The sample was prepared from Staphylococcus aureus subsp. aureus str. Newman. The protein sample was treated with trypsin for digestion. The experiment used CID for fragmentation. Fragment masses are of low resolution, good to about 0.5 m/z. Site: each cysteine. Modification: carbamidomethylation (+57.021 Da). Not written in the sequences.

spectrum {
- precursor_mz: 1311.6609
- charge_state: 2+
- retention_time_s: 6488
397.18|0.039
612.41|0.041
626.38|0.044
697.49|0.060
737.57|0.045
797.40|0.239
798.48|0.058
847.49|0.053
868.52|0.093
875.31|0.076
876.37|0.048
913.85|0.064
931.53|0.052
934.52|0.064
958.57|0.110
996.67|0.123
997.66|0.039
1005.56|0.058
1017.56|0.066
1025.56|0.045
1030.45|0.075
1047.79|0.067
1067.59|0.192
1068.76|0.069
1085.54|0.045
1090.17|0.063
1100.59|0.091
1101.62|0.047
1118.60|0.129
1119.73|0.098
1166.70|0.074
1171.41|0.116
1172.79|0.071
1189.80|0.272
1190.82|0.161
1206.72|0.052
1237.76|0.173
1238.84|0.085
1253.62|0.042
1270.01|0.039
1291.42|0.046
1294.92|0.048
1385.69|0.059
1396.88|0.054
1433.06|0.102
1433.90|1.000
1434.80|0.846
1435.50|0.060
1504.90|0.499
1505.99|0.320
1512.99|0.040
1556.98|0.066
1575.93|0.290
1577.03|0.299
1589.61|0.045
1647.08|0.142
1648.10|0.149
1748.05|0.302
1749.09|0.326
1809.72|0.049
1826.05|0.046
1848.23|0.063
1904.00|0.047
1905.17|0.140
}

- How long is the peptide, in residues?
  It has 29 residues.

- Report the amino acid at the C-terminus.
  K, lysine.

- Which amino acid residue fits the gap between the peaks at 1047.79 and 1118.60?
  Peak-to-peak difference 70.81; matches alanine (A), residue mass 71.04.

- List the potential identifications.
  1) AIEEEFGVTAAAPVAVAGAAGGADAAAEK[Label:13C(6)15N(2)]: 0.99

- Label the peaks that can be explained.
  1433.90 → y(17)
1434.80 → y(17) iso1
1504.90 → y(18)
1749.09 → y(21) iso1
1505.99 → y(18) iso1
1748.05 → y(21)
1577.03 → y(19) iso1
1575.93 → y(19)
1189.80 → b(12)
797.40 → y(9)
1067.59 → y(13)
1237.76 → y(15)
1190.82 → b(12) iso1
1648.10 → y(20) iso1
1647.08 → y(20)
1118.60 → b(11)
996.67 → y(12)
958.57 → b(9)-H2O
1119.73 → b(11) iso1
868.52 → y(10)
1100.59 → b(11)-H2O
1238.84 → y(15) iso1
1166.70 → y(14)
1068.76 → y(13) iso1
1047.79 → b(10)
1385.69 → b(14)
798.48 → y(9) iso1
847.49 → a(8)
1904.00 → y(23)
1826.05 → b(20)
612.41 → y(6)
997.66 → y(12) iso1

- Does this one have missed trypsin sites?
  There are none.

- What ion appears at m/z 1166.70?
  The peak at m/z 1166.70 belongs to y(14), i.e. the last 14 residues (VAGAAGGADAAAEK), charge 1+.

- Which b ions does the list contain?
  b10, b11, b12, b14 and b20.